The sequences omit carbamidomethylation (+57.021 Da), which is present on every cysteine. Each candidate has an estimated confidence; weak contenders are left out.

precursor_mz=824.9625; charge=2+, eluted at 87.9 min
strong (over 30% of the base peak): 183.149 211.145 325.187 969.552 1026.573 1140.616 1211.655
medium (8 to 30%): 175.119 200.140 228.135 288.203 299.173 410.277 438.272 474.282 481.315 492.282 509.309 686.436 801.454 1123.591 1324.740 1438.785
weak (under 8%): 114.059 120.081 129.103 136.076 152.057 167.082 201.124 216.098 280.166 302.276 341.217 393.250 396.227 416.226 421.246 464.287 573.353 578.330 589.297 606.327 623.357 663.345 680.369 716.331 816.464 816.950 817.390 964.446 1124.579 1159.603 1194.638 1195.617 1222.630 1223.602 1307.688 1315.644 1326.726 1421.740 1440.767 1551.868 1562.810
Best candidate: PLNLANGPADLVWLR
Confidence: 0.99
PTMs: none
Calculated monoisotopic mass: 1647.9097 Da
Precursor mass error: +0.5 ppm
Cleavages seen: 12 of 14
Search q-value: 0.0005
Protein: Light harvesting complex protein (LHCP28, D7FPU7)
Residues: 77-91
Protein's organism: Ectocarpus siliculosus
Measured neutral mass: 1647.910 Da
Cleavage: one end was not made by the enzyme
Order not fixed by the main ion series: P8-D10
What each peak is:
175.119,y1
183.149,a2
200.140,internal LN-CO
211.145,b2
228.135,internal LN
288.203,y2
299.173,internal NLA
325.187,b3
341.217,internal LNL
410.277,a4
421.246,b4-NH3
438.272,b4
474.282,y3
481.315,a5
492.282,b5-NH3
509.309,b5
573.353,y4
606.327,y11++
623.357,b6
663.345,b7-NH3
680.369,b7
686.436,y5
969.552,y8
1026.573,y9
1123.591,y10-NH3
1140.616,y10
1194.638,y11-NH3
1211.655,y11
1324.740,y12
1438.785,y13
1551.868,y14

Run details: Species of origin: Ectocarpus siliculosus. Sample details: strain: Ec32; material: histones from isolated nuclei; extract: acid-extracted histones, SDS-PAGE gel band, protease digest. Digestion of the proteins employed trypsin. Peptides were fragmented with HCD and the spectra were recorded on Q Exactive HF-X.